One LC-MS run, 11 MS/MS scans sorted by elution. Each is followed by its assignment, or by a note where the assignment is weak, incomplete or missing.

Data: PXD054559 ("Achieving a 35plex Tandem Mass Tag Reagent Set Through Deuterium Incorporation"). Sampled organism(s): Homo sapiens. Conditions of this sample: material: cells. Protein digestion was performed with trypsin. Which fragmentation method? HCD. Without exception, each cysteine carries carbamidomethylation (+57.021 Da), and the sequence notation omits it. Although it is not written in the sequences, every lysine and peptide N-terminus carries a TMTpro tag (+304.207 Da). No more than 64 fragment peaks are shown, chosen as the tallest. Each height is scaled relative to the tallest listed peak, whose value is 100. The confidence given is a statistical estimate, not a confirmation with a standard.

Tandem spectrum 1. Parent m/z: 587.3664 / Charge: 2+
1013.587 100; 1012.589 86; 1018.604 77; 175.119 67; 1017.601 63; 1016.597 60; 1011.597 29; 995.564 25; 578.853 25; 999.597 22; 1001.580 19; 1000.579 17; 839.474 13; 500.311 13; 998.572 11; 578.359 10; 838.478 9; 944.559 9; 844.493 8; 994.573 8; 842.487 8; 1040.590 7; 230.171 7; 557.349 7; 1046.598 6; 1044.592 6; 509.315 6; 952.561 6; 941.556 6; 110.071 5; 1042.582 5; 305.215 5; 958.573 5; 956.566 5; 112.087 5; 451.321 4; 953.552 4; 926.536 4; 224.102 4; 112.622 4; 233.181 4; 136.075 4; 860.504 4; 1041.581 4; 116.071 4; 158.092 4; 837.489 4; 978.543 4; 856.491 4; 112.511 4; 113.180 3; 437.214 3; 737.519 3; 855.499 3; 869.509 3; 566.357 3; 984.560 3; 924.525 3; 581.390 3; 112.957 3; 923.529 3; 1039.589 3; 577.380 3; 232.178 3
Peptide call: not identified

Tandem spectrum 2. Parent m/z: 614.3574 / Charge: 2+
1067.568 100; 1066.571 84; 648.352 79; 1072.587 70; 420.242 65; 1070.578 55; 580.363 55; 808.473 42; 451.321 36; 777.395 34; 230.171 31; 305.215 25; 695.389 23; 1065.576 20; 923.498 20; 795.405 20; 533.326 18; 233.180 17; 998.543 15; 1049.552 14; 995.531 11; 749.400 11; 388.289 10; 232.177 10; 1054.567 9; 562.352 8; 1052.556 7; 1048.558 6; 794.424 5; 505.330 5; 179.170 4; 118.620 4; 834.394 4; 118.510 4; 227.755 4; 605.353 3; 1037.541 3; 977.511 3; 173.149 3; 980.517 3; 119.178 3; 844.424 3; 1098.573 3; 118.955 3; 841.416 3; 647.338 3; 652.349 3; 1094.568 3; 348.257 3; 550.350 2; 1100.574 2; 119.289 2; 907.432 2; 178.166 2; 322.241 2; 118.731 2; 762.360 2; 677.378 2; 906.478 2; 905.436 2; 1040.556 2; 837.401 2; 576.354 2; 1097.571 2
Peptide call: unidentified

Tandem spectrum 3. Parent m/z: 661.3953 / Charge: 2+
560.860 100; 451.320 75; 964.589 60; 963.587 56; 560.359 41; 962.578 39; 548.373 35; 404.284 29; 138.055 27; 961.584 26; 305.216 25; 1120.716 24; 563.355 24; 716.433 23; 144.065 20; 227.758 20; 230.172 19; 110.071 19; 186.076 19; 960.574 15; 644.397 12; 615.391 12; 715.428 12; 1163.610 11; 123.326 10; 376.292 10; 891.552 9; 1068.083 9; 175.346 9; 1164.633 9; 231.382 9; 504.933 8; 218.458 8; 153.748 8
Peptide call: no confident match

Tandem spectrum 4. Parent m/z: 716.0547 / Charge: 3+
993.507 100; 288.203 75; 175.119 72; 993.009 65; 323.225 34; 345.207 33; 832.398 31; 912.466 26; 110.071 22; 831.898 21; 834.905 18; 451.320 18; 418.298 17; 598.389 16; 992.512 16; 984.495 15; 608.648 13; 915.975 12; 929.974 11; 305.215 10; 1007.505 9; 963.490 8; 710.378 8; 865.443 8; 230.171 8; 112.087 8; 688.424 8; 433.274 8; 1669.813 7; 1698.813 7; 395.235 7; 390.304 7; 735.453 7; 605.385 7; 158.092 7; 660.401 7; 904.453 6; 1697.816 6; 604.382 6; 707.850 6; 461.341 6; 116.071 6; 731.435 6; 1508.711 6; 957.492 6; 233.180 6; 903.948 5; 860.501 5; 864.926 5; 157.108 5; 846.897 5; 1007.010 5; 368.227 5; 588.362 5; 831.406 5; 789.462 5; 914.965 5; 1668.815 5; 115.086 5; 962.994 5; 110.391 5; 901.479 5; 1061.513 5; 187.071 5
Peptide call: none found

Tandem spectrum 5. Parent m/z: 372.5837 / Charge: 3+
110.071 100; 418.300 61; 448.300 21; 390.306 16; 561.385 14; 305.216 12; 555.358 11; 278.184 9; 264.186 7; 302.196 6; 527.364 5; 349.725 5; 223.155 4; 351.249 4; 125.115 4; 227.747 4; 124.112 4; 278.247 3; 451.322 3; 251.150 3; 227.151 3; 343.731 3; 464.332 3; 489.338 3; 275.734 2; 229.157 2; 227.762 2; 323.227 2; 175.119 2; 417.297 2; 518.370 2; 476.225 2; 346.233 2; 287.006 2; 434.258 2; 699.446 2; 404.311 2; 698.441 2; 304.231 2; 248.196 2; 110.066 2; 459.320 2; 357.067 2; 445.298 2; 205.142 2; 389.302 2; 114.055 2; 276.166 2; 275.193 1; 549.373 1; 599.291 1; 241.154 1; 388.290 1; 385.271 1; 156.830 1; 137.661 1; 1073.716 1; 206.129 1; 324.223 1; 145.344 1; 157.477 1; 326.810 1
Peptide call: not identified

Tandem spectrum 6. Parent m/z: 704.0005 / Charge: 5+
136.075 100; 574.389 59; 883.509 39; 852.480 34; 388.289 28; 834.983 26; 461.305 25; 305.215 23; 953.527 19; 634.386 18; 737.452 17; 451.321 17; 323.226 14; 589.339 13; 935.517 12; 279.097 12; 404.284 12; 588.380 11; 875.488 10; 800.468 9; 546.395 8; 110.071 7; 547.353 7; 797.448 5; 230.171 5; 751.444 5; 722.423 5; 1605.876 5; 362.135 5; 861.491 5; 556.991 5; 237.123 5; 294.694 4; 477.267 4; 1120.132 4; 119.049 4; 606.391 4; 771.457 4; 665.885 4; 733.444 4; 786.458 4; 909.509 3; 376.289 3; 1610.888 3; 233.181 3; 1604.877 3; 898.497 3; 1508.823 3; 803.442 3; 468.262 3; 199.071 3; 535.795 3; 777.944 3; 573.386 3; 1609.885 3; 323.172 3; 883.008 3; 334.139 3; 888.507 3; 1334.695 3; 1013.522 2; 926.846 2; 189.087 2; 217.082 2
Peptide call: no reliable match

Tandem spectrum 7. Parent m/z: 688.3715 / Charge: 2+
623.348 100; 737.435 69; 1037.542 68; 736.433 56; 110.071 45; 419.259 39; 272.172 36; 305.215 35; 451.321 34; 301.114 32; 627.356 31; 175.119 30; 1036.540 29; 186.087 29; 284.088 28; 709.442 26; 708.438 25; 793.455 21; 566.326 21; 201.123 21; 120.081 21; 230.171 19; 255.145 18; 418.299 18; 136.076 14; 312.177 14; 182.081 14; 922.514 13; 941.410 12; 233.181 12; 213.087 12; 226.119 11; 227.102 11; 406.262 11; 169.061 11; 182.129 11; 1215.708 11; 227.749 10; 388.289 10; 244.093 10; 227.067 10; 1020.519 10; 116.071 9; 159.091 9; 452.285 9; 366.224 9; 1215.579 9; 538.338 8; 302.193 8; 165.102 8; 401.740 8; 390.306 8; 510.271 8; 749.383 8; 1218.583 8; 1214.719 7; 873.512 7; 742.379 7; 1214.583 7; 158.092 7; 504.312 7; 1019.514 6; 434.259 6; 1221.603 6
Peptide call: not identified

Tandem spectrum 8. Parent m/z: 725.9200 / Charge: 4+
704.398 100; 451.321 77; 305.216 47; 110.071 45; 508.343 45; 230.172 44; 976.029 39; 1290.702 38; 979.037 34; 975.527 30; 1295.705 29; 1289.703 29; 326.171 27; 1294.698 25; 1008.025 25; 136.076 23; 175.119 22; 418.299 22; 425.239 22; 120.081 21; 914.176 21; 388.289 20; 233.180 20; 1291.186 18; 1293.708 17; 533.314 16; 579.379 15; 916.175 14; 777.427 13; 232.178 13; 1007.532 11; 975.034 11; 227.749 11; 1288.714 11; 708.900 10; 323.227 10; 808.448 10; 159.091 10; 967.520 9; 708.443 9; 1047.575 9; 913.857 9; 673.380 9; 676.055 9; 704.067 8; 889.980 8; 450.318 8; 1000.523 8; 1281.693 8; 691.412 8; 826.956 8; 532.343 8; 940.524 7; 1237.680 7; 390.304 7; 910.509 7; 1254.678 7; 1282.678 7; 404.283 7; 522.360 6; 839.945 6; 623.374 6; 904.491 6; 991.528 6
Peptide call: unidentified

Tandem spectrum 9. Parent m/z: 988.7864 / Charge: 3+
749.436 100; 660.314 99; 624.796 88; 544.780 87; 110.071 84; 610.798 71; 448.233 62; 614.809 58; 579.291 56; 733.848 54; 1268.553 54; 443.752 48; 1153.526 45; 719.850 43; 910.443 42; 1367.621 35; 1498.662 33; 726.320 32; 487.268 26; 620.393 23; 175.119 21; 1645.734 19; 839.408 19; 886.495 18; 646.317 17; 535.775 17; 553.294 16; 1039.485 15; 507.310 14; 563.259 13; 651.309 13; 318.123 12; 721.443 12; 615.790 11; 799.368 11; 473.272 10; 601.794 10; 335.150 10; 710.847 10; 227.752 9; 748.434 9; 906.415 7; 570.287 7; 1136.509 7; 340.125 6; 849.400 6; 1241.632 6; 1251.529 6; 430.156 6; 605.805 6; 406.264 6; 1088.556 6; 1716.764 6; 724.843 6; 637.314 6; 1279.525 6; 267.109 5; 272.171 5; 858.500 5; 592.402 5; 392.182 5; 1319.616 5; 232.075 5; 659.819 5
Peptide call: no confident match

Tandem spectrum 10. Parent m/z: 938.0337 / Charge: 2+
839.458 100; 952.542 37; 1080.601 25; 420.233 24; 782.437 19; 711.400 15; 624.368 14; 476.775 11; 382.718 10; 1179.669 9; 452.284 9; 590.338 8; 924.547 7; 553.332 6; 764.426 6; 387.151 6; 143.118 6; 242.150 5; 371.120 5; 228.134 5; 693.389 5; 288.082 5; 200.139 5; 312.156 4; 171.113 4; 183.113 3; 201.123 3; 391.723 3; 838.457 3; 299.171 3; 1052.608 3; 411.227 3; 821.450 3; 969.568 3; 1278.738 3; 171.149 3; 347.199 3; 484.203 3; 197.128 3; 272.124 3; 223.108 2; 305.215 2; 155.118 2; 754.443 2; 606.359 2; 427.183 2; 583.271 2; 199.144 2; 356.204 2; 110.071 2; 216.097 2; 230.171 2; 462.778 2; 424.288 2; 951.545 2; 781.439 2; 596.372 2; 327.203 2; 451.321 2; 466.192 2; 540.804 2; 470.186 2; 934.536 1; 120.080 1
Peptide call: no peptide assigned

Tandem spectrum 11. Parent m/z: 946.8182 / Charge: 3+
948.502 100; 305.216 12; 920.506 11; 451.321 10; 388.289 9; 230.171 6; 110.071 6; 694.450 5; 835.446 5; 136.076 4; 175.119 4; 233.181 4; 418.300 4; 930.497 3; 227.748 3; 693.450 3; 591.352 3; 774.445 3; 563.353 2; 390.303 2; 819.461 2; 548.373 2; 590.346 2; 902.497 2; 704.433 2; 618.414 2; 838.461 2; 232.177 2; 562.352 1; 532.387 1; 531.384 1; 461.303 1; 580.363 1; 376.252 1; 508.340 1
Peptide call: unknown